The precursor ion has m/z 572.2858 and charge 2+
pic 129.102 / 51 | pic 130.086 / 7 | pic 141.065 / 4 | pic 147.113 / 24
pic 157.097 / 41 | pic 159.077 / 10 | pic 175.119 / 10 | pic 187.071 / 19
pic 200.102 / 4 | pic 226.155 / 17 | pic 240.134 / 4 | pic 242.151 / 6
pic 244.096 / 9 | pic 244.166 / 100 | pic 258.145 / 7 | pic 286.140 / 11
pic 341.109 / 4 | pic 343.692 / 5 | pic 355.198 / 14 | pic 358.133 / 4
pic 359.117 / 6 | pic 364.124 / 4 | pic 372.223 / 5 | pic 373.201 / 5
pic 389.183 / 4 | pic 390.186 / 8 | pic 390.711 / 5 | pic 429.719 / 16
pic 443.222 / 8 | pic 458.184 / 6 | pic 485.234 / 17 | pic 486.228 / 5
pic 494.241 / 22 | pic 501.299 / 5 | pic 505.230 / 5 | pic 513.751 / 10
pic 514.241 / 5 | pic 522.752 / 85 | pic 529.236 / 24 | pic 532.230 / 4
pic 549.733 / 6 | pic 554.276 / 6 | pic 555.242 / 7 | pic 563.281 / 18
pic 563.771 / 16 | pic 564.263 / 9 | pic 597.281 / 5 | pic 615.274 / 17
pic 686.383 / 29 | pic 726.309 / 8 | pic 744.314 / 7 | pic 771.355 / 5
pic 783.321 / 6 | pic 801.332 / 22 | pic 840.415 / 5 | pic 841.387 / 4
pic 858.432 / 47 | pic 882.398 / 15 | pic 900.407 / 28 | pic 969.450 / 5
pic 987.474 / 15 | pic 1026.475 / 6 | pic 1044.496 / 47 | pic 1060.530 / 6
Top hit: VGEGDGQKEPK (high)
Modifications: none | Theoretical neutral mass: 1142.5568 Da | Precursor mass error: +0.2 ppm | Intensity explained: 77% | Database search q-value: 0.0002 | Observed mass: 1142.557 Da
Ion assignments:
147.113: y1 +K
244.166: y2 +P
501.299: y4 +KE
686.383: y6 +GQ
343.692: y6 2+
858.432: y8 +GD
429.719: y8 2+
987.474: y9 +E
494.241: y9 2+
1044.496: y10 +G
522.752: y10 2+
157.097: b2 +VG
286.140: b3 +E
458.184: b5 +GD
771.355: b8 +GQK
900.407: b9 +E
130.086: y1-NH3
226.155: y2-H2O
355.198: y3-H2O
840.415: y8-H2O
485.234: y9-H2O 2+
1026.475: y10-H2O
513.751: y10-H2O 2+
514.241: y10-NH3 2+
882.398: b9-H2O
129.102: a2
258.145: a3
563.281: precursor-H2O 2+
563.771: precursor-NH3 2+
159.077: internal-GE-CO
187.071: internal-GE
358.133: internal-GDGQ
359.117: internal-GEGD
443.222: internal-GQKE

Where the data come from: The digestion used trypsin. Peptide fragmentation: HCD.